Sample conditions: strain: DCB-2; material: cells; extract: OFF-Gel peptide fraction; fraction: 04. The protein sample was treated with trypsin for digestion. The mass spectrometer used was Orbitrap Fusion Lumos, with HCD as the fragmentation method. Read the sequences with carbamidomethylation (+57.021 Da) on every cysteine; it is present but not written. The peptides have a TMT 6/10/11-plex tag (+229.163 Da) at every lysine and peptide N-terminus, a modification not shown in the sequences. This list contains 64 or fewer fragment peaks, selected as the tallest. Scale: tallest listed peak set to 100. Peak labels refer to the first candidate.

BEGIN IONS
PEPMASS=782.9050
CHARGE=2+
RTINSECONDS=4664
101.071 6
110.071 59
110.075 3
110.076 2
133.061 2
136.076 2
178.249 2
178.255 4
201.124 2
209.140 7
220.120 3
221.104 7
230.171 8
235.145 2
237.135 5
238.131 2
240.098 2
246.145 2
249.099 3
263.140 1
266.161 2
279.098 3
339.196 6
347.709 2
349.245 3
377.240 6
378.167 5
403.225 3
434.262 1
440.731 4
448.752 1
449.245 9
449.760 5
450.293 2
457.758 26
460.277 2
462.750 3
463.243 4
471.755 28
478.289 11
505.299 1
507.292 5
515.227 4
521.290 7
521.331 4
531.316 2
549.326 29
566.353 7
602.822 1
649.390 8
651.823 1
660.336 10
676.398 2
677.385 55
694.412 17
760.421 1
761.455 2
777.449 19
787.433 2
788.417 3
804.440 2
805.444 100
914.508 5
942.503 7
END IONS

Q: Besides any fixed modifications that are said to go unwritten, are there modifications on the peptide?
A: No.

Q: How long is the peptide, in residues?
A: Number of residues: 11.

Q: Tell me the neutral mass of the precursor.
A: Applying (m/z − 1.00728) × 2 yields 1563.795 Da.

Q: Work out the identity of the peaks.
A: 133.061 (y1 +N) | 246.145 (y2 +I) | 377.240 (b1 +F) | 478.289 (b2 +T) | 549.326 (b3 +A) | 677.385 (b4 +Q) | 805.444 (b5 +Q) | 942.503 (b6 +H) | 471.755 (b6^2+) | 521.290 (b7^2+ +V) | 602.822 (b8^2+ +Y) | 660.336 (b9^2+ +D) | 460.277 (b2-18) | 531.316 (b3-18) | 787.433 (b5-18) | 788.417 (b5-17) | 462.750 (b6-18^2+) | 463.243 (b6-17^2+) | 651.823 (b9-17^2+) | 349.245 (a1) | 450.293 (a2) | 521.331 (a3) | 649.390 (a4) | 777.449 (a5) | 914.508 (a6) | 209.140 (int HV-28) | 235.145 (int VY-28) | 237.135 (int HV) | 263.140 (int VY) | 279.098 (int YD) | 378.167 (int VYD) | 515.227 (int HVYD) | 101.071 (immonium Q) | 110.071 (immonium H) | 136.076 (immonium Y) | 230.171 (whole tag)

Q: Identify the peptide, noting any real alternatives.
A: FTAQQHVYDIN (confident)

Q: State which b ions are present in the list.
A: b1, b2, b3, b4, b5, b6, b7, b8 and b9.

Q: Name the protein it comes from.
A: [methyl-Co(III) glycine betaine-specific corrinoid protein]--tetrahydrofolate methyltransferase (mtgA, Q24SP6), residues 4 to 14.